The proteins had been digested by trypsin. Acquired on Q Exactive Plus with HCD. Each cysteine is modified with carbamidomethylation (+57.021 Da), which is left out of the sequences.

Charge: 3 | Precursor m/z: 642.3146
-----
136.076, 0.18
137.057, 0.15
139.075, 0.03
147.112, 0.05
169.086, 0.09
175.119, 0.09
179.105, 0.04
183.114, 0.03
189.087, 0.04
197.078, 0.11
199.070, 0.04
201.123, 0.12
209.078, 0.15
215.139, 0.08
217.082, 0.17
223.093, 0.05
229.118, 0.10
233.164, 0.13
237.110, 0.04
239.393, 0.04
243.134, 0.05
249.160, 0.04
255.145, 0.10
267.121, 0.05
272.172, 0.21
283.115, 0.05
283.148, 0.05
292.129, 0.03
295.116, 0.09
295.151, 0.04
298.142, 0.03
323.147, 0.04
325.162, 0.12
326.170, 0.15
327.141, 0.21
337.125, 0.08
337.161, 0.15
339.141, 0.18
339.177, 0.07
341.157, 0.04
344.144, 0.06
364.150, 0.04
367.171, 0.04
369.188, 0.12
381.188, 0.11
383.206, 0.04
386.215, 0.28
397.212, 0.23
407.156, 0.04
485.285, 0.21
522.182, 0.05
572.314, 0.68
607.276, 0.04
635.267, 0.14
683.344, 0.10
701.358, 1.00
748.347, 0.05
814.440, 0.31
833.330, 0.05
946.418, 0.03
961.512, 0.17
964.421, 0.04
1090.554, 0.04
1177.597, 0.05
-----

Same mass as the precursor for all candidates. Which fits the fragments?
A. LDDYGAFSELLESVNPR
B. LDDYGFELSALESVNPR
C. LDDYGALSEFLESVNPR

C
Matched b and y ions stand at 10 for A, 9 for B and 14 for C.

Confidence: confident
Fragment assignments:
m/z 136.076: imm. Y
m/z 175.119: y1
m/z 189.087: internal-SE-CO
m/z 199.070: internal-SE-H2O
m/z 201.123: a2
m/z 215.139: internal-LE-CO
m/z 217.082: internal-SE
m/z 229.118: b2
m/z 243.134: internal-LE
m/z 255.145: y2-NH3
m/z 272.172: y2
m/z 292.129: internal-YGA
m/z 344.144: b3
m/z 364.150: internal-SEF
m/z 369.188: y3-NH3
m/z 386.215: y3
m/z 407.156: internal-DYGA
m/z 485.285: y4
m/z 572.314: y5
m/z 607.276: a6
m/z 635.267: b6
m/z 683.344: y6-H2O
m/z 701.358: y6
m/z 748.347: b7
m/z 814.440: y7
m/z 946.418: b9-H2O
m/z 961.512: y8
m/z 964.421: b9
m/z 1090.554: y9